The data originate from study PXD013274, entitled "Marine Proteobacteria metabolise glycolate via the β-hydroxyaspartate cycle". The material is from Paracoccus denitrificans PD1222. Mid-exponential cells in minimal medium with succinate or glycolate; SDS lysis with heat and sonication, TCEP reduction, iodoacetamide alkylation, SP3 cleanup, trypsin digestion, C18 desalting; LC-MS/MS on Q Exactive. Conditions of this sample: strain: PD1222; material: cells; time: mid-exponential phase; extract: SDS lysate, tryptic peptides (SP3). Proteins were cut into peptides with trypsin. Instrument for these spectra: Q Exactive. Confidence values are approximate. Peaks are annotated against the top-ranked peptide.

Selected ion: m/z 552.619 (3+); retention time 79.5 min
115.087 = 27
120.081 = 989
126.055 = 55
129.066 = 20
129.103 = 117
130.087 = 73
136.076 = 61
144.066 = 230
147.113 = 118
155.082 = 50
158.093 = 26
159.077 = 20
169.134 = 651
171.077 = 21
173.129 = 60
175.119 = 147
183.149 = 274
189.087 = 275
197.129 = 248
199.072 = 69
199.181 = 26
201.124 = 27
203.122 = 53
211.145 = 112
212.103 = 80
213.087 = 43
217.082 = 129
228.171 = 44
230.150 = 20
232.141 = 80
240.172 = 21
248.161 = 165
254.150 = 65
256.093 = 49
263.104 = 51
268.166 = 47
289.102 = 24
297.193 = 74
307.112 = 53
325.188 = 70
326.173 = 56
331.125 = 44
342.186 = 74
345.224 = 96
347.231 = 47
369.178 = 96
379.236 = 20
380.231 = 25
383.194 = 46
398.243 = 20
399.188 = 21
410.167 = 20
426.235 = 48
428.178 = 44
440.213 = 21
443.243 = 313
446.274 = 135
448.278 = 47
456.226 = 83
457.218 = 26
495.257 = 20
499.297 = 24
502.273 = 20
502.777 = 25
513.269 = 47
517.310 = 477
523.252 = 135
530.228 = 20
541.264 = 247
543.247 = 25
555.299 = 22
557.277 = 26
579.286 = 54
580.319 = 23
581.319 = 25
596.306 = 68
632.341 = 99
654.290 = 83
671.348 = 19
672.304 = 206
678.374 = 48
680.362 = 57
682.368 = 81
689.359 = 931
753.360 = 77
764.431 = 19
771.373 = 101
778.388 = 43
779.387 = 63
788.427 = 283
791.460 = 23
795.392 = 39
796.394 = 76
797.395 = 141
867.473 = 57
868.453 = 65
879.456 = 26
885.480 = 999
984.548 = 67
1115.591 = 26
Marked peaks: int GP 155.082; y1-NH3+ 158.093; int TG 159.077; int VP-CO 169.134; y1+ 175.119; int PI-CO 183.149; a2+ 189.087; int VP 197.129; b2-H2O+ 199.072; int PI 211.145; int GGP 212.103; b2+ 217.082; y2+ 232.141; int PVG 254.150; b3-H2O+ 256.093; int GPI 268.166; int GGPI 325.188; b4+ 331.125; int PIM 342.186; y3+ 345.224; int PVGD 369.178; b5-H2O+ 410.167; b5+ 428.178; int PVGDA 440.213; y9++ 443.243; y4+ 446.274; y5-H2O+ 499.297; a6+ 513.269; y5+ 517.310; b6-H2O+ 523.252; b6+ 541.264; y6+ 632.341; b7-H2O+ 654.290; y7-H2O+ 671.348; b7+ 672.304; y7+ 689.359; b8-H2O+ 753.360; b8+ 771.373; y8+ 788.427; y9-H2O+ 867.473; y9-NH3+ 868.453; y9+ 885.480; y10+ 984.548; y11+ 1115.591
Proposed peptides:
1. DTGGPIMVPVGDATLGR	0.99
Chemical formula: C70H118N20O24S
Matched intensity: 66%
Cleavages seen: 14 of 16
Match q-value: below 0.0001
From protein: ATP synthase subunit beta (atpD, A1B8P0)
Residues: 72-88
Species: Paracoccus denitrificans
Observed mass: 1654.835 Da
Residues whose order the peaks leave open: D1-T2